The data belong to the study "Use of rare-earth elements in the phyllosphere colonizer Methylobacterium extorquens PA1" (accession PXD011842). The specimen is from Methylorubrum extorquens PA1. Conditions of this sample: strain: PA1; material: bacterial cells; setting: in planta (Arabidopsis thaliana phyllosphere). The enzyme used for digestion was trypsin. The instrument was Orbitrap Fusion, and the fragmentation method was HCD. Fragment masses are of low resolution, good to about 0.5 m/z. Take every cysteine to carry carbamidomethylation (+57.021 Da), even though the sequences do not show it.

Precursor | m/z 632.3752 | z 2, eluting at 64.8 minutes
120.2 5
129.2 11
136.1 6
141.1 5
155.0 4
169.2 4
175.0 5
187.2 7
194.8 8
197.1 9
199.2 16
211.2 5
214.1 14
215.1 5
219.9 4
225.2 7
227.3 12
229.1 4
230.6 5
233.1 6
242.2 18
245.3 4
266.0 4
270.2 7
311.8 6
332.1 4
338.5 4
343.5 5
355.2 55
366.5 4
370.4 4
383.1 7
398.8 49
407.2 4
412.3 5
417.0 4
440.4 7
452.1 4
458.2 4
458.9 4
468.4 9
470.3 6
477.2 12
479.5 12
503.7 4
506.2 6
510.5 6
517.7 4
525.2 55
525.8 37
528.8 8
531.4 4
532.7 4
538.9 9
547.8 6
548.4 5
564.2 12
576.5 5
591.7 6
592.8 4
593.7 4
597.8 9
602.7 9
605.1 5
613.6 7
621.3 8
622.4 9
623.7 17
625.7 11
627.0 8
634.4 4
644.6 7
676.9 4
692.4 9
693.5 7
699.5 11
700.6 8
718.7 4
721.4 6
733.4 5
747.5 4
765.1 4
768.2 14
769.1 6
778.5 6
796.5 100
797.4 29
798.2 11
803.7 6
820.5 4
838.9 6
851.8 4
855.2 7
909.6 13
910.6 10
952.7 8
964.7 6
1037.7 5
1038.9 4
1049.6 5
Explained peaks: 531.4 -> y4 | 699.5 -> y6 | 796.5 -> y7 | 398.8 -> y7²⁺ | 909.6 -> y8 | 1037.7 -> y9 | 227.3 -> b2 | 355.2 -> b3 | 468.4 -> b4 | 778.5 -> y7-H2O | 548.4 -> b5-NH3 | 644.6 -> b6-H2O | 199.2 -> a2 | 440.4 -> a4 | 623.7 -> parent-H2O²⁺ | 797.4 -> y7 13C | 910.6 -> y8 13C
Possible peptides:
1) LLQLPPAIQDR, probability 0.99
Calculated mass: 1262.7347 Da
Matched intensity: 37%
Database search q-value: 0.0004